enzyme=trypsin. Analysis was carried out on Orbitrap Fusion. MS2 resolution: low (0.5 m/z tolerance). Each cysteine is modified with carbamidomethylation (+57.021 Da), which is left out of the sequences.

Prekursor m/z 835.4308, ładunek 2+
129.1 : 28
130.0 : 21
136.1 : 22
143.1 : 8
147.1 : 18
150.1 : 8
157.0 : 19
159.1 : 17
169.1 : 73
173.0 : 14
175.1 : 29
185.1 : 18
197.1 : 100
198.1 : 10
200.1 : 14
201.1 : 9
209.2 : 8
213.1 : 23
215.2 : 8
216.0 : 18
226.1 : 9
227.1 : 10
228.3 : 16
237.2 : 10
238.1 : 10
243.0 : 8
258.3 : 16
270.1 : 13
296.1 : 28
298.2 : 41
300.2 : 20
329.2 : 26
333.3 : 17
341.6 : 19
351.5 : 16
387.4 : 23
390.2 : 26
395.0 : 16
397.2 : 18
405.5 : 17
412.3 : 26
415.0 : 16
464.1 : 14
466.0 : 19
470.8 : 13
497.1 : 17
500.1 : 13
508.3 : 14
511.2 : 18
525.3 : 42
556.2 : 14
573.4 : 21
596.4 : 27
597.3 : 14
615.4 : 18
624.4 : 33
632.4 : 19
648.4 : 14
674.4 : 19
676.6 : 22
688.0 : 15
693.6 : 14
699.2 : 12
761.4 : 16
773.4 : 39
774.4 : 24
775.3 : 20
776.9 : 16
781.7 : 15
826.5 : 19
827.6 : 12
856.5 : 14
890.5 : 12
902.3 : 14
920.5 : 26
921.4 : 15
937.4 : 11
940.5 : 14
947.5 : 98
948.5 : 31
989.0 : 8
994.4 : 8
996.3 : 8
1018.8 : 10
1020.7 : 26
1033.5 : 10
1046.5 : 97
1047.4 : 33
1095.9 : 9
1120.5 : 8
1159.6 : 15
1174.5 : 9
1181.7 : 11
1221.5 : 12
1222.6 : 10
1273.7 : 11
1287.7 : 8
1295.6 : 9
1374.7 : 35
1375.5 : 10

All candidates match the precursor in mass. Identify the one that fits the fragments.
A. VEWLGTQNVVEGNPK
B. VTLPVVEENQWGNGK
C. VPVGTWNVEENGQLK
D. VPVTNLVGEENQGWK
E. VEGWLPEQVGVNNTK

Answer: D

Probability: 0.99
Ions assigned: b2 197.1, y8 947.5, y9 1046.5, a2 169.1, y12 1374.7, b6 624.4, y9 13C 1047.4, y8 13C 948.5, y1-18 129.1, b3 296.1, a6 596.4, y3 390.2, y5 632.4, p-18^2 826.5, y1 147.1, b4 397.2, b5 511.2, y2 333.3, imm. W 159.1, y6 761.4, y12^2 688.0, y10 1159.6, y7 890.5, y11 1273.7